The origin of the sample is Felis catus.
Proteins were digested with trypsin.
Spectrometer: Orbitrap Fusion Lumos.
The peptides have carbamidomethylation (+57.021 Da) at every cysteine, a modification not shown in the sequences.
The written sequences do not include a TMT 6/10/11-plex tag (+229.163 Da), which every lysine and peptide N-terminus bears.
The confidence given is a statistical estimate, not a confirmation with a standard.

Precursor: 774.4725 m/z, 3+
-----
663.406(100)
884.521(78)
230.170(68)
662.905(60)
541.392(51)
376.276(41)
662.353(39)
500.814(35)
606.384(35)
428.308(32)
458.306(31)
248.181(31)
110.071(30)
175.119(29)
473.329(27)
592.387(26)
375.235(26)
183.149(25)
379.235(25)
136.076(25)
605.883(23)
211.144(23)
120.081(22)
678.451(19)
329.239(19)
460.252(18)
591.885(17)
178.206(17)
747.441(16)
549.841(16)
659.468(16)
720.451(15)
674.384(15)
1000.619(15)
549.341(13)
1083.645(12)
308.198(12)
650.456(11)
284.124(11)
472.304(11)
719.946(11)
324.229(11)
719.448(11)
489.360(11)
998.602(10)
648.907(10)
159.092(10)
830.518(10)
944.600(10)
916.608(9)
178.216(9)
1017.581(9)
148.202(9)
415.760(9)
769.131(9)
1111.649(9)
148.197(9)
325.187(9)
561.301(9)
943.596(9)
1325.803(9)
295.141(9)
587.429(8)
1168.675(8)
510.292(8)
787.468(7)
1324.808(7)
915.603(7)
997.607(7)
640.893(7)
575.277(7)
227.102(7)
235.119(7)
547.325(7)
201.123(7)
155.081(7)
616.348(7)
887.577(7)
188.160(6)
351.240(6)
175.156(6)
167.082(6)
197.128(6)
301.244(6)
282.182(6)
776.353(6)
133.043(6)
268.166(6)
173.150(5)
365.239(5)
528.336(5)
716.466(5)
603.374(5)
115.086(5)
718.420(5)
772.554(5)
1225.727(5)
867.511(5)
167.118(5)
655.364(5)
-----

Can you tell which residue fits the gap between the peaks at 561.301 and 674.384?
The residue matching the gap of 113.083 is leucine or isoleucine (L/I), residue mass 113.084.

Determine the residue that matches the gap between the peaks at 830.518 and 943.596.
Spacing 113.078 -> leucine or isoleucine (L/I), residue mass 113.084.

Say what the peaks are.
y1 = 175.119; y3 = 375.235; y5 = 561.301; y6 = 674.384; y7 = 787.468; y8 = 884.521; y9 = 997.607; y10 = 1111.649; b1 = 587.429; b2 = 716.466; b4 = 830.518; b4^2+ = 415.760; b5 = 943.596; b5^2+ = 472.304; b6 = 1000.619; b6^2+ = 500.814; b7^2+ = 549.341; b8^2+ = 605.883; b9 = 1324.808; b9^2+ = 662.905; b10^2+ = 719.448; y10-H2O^2+ = 547.325; a5 = 915.603; int. LGP = 268.166; int. IPL = 324.229; int. PLN = 325.187; int. PLLAD = 510.292; intact tag = 230.170; b7^2+ isotope = 549.841; b8^2+ isotope = 606.384; b10^2+ isotope = 719.946; b10^2+ 2nd isotope = 720.451; b5 isotope = 944.600; b9 isotope = 1325.803

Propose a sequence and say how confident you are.
KEGGLGPLNIPLLADVTR
Conf.: confident
Runners-up: none

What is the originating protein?
Peroxiredoxin-2 (PRDX2, A0ABI8ARQ5), residues 92 to 109.

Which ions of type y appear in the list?
y1, y3, y5, y6, y7, y8, y9 and y10.